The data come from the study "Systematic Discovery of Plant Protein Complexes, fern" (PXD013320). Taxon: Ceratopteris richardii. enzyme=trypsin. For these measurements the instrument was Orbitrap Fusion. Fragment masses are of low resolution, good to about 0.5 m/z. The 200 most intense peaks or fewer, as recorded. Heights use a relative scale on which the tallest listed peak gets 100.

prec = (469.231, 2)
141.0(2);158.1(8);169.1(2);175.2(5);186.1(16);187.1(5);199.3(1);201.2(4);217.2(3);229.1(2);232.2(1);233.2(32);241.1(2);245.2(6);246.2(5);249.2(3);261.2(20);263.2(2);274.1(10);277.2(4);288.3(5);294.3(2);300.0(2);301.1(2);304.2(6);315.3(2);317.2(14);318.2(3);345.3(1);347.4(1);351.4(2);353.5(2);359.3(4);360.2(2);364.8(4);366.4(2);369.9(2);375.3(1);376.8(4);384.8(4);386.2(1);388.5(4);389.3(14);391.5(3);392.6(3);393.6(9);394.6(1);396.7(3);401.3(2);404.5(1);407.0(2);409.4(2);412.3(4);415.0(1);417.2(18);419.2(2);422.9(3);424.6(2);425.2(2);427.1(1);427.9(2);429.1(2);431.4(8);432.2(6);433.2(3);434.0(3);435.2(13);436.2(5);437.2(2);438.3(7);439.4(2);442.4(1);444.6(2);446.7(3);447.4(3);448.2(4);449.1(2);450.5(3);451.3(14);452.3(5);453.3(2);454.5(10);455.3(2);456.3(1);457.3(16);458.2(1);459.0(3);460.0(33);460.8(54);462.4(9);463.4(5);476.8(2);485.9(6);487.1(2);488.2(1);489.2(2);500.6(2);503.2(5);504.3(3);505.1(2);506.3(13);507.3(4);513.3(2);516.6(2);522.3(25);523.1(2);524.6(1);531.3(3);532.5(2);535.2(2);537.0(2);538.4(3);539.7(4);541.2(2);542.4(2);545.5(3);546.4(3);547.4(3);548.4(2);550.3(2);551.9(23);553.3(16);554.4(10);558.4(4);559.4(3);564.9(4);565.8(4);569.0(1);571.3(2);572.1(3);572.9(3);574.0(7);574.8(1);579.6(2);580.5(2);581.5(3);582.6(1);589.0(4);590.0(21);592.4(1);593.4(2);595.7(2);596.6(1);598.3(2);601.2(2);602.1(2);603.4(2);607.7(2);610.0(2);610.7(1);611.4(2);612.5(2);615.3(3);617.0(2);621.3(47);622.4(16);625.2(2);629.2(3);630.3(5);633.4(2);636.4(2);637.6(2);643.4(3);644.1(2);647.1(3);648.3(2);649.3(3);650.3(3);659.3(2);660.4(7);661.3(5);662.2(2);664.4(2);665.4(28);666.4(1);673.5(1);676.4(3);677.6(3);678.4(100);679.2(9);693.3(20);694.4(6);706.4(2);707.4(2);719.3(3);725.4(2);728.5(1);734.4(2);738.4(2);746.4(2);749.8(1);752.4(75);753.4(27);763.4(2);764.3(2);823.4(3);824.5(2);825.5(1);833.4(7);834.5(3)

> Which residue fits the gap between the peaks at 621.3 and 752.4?
They sit 131.1 apart, and that matches methionine (M) (residue mass 131.0).

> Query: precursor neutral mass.
Applying (m/z − 1.00728) × 2 yields 936.447 Da.

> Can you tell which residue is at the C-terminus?
Arginine (R)

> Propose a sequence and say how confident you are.
NAMDAFLR [99%]

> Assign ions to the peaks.
175.2 is y1, 288.3 is y2, 435.2 is y3, 506.3 is y4, 621.3 is y5, 752.4 is y6, 186.1 is b2, 317.2 is b3, 503.2 is b5, 650.3 is b6, 763.4 is b7, 417.2 is y3-18, 169.1 is b2-17, 158.1 is a2 or y1-17, 460.0 is precursor-18^2, 436.2 is y3 isotope, 507.3 is y4 isotope, 622.4 is y5 isotope, 753.4 is y6 isotope

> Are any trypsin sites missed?
The peptide contains none.

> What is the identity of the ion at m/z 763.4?
m/z 763.4 is labelled b7, which refers to the first 7 residues (NAMDAFL), charge 1+.